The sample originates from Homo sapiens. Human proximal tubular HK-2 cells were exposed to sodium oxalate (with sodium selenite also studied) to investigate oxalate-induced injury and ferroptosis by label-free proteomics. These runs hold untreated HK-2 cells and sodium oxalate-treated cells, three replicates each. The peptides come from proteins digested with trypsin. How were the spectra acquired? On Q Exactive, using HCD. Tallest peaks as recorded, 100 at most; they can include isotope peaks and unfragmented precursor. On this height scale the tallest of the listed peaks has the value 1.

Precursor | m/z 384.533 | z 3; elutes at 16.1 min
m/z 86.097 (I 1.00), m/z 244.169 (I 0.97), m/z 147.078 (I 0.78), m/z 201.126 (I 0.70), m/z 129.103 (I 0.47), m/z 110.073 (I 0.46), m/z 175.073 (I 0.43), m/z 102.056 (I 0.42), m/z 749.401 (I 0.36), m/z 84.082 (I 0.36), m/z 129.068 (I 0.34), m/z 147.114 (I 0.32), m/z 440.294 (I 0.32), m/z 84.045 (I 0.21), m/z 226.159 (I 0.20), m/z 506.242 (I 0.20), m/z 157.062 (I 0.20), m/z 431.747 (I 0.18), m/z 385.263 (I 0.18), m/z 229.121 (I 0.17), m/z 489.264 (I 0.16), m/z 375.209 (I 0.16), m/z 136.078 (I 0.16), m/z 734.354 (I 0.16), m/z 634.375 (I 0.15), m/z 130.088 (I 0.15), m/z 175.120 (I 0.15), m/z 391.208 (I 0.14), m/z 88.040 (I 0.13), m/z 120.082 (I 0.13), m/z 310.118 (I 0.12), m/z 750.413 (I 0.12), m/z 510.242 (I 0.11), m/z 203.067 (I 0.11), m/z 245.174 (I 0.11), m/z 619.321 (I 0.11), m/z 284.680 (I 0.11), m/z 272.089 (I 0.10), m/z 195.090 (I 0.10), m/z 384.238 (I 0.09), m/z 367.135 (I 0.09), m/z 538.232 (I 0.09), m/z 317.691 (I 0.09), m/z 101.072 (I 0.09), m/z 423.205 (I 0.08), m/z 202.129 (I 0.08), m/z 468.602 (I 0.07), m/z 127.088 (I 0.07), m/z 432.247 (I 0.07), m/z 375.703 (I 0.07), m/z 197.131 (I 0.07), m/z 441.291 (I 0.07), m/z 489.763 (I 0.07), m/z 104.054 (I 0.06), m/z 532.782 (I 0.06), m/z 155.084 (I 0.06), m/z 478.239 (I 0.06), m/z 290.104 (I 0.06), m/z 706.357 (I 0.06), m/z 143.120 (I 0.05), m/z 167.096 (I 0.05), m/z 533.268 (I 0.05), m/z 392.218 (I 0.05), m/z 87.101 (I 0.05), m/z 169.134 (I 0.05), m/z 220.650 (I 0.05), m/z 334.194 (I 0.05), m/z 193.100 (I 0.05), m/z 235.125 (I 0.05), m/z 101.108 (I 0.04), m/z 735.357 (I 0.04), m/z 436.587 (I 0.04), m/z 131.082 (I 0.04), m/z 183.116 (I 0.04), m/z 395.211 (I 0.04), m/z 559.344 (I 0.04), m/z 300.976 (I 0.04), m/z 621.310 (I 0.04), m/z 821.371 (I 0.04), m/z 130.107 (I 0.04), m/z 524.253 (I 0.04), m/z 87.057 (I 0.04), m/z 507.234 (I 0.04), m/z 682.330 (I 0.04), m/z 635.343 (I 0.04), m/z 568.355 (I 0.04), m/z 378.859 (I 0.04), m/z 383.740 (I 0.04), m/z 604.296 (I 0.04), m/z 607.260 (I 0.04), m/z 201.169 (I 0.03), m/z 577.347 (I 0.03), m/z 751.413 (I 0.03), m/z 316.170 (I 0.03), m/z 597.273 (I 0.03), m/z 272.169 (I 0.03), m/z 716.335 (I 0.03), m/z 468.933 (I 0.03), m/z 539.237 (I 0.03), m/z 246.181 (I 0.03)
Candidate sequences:
- SSDLDGHPVPK (prob. 0.99)
Theoretical neutral mass: 1150.5619 Da; Matched intensity: 66%; Backbone bonds with an ion: 9 of 10; Taxon: Homo sapiens; Residues the ladder does not order: P8-V9
Interpreted peaks: 147.114 y1, 244.169 y2, 440.294 y4, 220.650 y4++, 577.347 y5, 634.375 y6, 317.691 y6++, 749.401 y7, 375.209 y7++, 431.747 y8++, 489.264 y9++, 532.782 y10++, 175.073 b2, 290.104 b3, 129.103 y1-H2O, 130.088 y1-NH3, 226.159 y2-H2O, 524.253 y10-NH3++, 157.062 b2-H2O, 272.089 b3-H2O, 147.078 a2, 378.859 prec-NH3+++, 167.096 internal GH-CO, 169.134 internal PV-CO, 195.090 internal GH, 197.131 internal PV, 201.126 internal DL-CO, 229.121 internal DL, 310.118 internal DGH, 334.194 internal HPV, 423.205 internal LDGH, 84.082 Imm-K-NH3, 86.097 Imm-L/I, 88.040 Imm-D, 101.108 Imm-K, 110.073 Imm-H, 87.101 Imm-L/I isotope, 130.107 y1-H2O isotope, 202.129 internal DL-CO isotope, 245.174 y2 isotope, 432.247 y8++ isotope, 489.763 y9++ isotope